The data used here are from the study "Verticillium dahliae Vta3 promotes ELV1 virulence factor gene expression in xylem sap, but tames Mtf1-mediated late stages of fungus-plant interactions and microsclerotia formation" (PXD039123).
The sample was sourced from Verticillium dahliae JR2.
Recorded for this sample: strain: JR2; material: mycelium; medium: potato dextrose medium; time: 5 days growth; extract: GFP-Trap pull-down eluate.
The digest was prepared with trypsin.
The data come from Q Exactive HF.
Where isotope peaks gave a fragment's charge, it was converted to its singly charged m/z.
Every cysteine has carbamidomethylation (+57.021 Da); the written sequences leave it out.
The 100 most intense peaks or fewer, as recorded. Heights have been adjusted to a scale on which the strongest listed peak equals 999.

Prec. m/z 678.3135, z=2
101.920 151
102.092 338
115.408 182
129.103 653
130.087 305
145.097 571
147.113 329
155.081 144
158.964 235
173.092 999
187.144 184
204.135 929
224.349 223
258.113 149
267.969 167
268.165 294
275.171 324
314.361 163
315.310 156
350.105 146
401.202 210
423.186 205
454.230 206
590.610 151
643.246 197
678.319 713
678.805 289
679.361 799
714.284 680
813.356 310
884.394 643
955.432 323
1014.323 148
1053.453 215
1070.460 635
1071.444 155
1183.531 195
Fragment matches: 129.10 y1-H2O, 130.09 y1-NH3, 145.10 a2, 147.11 y1, 155.08 b2-H2O, 173.09 b2, 204.14 y2, 268.17 b3-H2O, 275.17 y3, 401.20 b4, 454.23 b5-H2O, 643.25 y6, 678.32 precursor++, 714.28 y7, 813.36 y8, 884.39 y9, 955.43 y10, 1070.46 y11, 1183.53 y12
Putative IDs:
1. ATLDAAVAGCEAGK + a sodium ion in place of a proton (+21.982 Da) (site open)	fairly confident, 90%
Measured neutral mass: 1354.612 Da